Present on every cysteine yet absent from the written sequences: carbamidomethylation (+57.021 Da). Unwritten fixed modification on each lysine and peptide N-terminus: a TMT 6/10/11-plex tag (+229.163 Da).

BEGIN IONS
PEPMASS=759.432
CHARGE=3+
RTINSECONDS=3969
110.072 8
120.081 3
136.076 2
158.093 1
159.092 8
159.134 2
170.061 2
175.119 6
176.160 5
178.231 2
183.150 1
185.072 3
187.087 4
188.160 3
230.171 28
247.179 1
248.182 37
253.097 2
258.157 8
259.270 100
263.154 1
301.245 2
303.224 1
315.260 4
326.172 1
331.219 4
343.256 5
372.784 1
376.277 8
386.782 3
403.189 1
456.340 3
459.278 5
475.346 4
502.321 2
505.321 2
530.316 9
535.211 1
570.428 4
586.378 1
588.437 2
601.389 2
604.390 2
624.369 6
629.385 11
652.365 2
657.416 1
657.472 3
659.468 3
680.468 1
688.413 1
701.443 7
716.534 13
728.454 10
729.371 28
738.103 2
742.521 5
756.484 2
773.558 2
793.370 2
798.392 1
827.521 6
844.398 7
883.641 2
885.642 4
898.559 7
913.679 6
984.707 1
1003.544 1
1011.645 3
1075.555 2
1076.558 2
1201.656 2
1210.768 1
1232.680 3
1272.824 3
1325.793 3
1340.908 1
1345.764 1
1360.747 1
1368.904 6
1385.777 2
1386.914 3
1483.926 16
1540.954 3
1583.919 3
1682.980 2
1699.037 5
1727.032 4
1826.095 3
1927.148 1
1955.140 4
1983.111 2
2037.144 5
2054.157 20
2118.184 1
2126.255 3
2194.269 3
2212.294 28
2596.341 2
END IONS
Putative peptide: TQAVVVAIKN[Deamidated]GWVEM[Oxidation]R
Match probability: 98%
Modified residues: deamidation on N10 and oxidation on M15
Calculated monoisotopic mass: 2275.2764 Da
Cleavages seen: 15 of 15
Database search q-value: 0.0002
Protein match: Transcriptional regulatory protein DegU (degU, P13800)
Protein's organism: Bacillus subtilis
Precursor neutral mass: 2275.274 Da
Residues whose order the peaks leave open: none
Fragment matches: [(175.119, "y1"), (793.370, "y6"), (331.219, "b1"), (459.278, "b2"), (530.316, "b3"), (629.385, "b4"), (728.454, "b5"), (827.521, "b6"), (898.559, "b7"), (1011.645, "b8"), (1368.904, "b9"), (1483.926, "b10"), (1540.954, "b11"), (1727.032, "b12"), (1826.095, "b13"), (1955.140, "b14"), (158.093, "y1-NH3"), (258.157, "y2-CH4SO"), (729.371, "y6-CH4SO"), (844.398, "y7-CH4SO"), (1201.656, "y8-CH4SO"), (1385.777, "y10-CH4SO"), (1583.919, "y12-CH4SO"), (1682.980, "y13-CH4SO"), (303.224, "a1"), (502.321, "a3"), (601.389, "a4"), (1340.908, "a9"), (1699.037, "a12"), (1927.148, "a14"), (738.103, "prec-CH4SO 3+"), (586.378, "int IKN[Deamidated]"), (657.416, "int AIKN[Deamidated]"), (159.092, "immonium W"), (230.171, "whole tag")]

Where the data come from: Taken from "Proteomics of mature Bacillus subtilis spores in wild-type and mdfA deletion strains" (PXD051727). Species sampled: Bacillus subtilis PY79. The study asks how metabolic differentiation during sporulation, which depends on the mdfA (yjbA) gene, affects the proteome of mature Bacillus subtilis spores. Wild-type and mdfA deletion spores were labelled with two TMT10plex tags (129C and 130N), combined, and split into eight high-pH reversed-phase fractions. Experimental condition: strain: PY79; material: mature spores; extract: high pH reversed-phase peptide fraction; fraction: 6. Digestion protease: trypsin. Mass spectrometer: Orbitrap Fusion.